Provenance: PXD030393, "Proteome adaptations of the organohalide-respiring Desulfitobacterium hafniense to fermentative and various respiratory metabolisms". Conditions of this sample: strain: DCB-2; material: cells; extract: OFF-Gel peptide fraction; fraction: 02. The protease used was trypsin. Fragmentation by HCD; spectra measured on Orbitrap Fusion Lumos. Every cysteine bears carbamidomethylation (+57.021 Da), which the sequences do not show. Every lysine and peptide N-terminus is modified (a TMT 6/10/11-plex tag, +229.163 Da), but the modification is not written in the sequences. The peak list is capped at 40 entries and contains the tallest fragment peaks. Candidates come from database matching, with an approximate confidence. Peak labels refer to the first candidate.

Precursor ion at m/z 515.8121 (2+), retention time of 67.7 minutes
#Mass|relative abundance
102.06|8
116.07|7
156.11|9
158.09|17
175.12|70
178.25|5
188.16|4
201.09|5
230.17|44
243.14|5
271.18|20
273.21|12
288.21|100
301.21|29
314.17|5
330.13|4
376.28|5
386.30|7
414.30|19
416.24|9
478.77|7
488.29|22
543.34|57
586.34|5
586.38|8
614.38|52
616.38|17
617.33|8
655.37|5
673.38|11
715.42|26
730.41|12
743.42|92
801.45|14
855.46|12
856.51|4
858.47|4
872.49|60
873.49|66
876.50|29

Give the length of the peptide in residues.
Its length is 7 residues.

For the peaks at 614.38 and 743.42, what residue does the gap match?
Between the peaks lies a gap of 129.04, matching glutamate (E), for which the residue mass is 129.04.

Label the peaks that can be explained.
175.12 y1 +R, 288.21 y2 +I, 488.29 y4 +AE, 617.33 y5 +E, 730.41 y6 +I, 301.21 b1 +A, 414.30 b2 +I, 543.34 b3 +E, 614.38 b4 +A, 743.42 b5 +E, 856.51 b6 +I, 158.09 y1-NH3, 271.18 y2-NH3, 273.21 a1, 386.30 a2, 586.38 a4, 715.42 a5, 201.09 int EA, 243.14 int IE, 314.17 int IEA, 330.13 int EAE, 102.06 Imm-E, 230.17 whole tag

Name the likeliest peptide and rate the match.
{"AIEAEIR": "confident"}

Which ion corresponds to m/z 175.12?
The signal at m/z 175.12 corresponds to y1, namely the last residue (R), charge 1+.

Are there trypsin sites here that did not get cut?
Count: 0.